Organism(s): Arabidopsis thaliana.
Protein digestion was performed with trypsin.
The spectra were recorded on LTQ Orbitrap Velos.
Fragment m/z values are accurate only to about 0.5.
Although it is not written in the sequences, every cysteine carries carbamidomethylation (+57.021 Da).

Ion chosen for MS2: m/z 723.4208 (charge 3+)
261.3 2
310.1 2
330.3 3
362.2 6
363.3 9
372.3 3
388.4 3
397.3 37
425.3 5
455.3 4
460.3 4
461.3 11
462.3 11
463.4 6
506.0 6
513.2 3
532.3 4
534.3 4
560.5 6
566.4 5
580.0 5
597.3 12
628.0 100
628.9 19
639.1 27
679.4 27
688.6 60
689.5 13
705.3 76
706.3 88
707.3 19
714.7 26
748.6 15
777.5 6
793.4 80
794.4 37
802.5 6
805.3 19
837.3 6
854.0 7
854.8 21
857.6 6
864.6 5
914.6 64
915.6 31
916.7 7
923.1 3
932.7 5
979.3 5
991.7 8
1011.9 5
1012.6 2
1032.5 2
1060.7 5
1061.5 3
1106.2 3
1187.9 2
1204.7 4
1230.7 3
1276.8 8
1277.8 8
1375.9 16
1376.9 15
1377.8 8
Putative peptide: [Formyl]-LYGVVLKLPPPAVPVTASYR - 85%
Mods: formylation on the N-terminus
Elemental formula: C104H166N24O26
Theoretical neutral mass: 2167.2405 Da
Bonds covered: 12 of 19
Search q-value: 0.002
Observed mass: 2167.241 Da
Peaks accounted for: 362.2 b3, 397.3 y7(2+), 425.3 y3, 461.3 b4, 597.3 y5, 628.0 y12(2+), 639.1 b12(2+), 679.4 y6-17 or b13-18(2+), 688.6 b13(2+), 748.6 y14(2+), 777.5 b15-18(2+), 793.4 y7, 794.4 y7+i, 805.3 y15(2+), 837.3 b16(2+), 854.8 y16(2+), 914.6 b8, 915.6 b8+i, 932.7 y18(2+), 1060.7 y10, 1061.5 y10+i, 1276.8 b12, 1277.8 b12+i, 1375.9 b13, 1376.9 b13+i